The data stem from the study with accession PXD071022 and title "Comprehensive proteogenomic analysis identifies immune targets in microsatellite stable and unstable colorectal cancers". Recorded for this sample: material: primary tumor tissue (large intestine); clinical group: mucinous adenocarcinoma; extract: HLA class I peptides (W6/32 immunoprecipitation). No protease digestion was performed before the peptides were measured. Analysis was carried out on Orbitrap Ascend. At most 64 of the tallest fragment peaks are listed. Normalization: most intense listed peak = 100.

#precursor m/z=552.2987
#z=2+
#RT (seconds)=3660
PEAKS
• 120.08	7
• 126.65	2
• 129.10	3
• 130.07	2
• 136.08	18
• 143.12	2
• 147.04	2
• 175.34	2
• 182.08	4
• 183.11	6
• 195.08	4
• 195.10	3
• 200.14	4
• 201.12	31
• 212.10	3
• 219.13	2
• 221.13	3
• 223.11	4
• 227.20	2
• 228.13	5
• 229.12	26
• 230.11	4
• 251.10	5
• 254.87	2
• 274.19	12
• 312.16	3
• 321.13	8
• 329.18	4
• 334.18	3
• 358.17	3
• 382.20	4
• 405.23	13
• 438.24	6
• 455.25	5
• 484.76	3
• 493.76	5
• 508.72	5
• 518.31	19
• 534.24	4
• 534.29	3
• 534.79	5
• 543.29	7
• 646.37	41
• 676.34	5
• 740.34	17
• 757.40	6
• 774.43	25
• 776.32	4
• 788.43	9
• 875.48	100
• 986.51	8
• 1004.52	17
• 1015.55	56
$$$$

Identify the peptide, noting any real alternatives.
#1 VETQQLMRV, 99%

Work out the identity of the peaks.
y7 at 875.48 | y5 at 646.37 | a2 at 201.12 | b2 at 229.12 | y6 at 774.43 | y4 at 518.31 | y8 at 1004.52 | y3 at 405.23 | y2 at 274.19 | b8 at 986.51 | precursor-H2O++ at 543.29 | y7++ at 438.24 | y6-NH3 at 757.40 | b8++ at 493.76 | internal-TQ at 230.11 | b8-H2O++ at 484.76 | internal-TQ-H2O at 212.10 | internal-TQQ at 358.17 | b3-H2O at 312.16

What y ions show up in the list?
y2, y3, y4, y5, y6, y7 and y8.

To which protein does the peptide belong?
EH domain-containing protein 2 (EHD2, Q9NZN4), residues 224 to 232.

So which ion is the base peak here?
m/z 875.48 is assigned as y7, that is, the last 7 residues (TQQLMRV), charge 1+.